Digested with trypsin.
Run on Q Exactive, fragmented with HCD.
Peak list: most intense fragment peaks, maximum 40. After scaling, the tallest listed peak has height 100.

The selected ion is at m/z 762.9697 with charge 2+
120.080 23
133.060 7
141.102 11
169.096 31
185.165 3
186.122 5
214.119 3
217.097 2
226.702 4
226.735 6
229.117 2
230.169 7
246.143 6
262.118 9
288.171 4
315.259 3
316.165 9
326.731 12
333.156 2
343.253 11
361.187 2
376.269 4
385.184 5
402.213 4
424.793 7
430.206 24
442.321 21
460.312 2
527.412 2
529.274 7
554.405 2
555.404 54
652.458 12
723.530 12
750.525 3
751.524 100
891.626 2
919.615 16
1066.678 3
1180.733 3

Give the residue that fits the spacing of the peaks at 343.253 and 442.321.
The match is valine (V): gap 99.068, residue mass 99.068.

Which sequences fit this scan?
(+229.16)-IVLPVPAFNVIN (0.99)

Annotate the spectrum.
751.52 (b5+); 555.40 (b3+); 169.10 (internal PA); 430.21 (internal PAFN); 120.08 (imm. F); 442.32 (b2+); 919.62 (b7+); 652.46 (b4+); 723.53 (a5+); 141.10 (internal PA-CO); 343.25 (b1+); 316.17 (internal PAF); 262.12 (internal FN); 230.17 (whole tag); 133.06 (y1+); 529.27 (internal PAFNV); 246.14 (y2+); 186.12 (internal NV-CO); 315.26 (a1+); 1066.68 (b8+); 1180.73 (b9+); 214.12 (internal NV); 361.19 (internal FNV); 891.63 (a7+); 229.12 (y2-NH3+); 527.41 (a3+); 333.16 (internal AFN)

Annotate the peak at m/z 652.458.
It is b4+ at m/z 652.458: the first 4 residues (IVLP), charge 1+.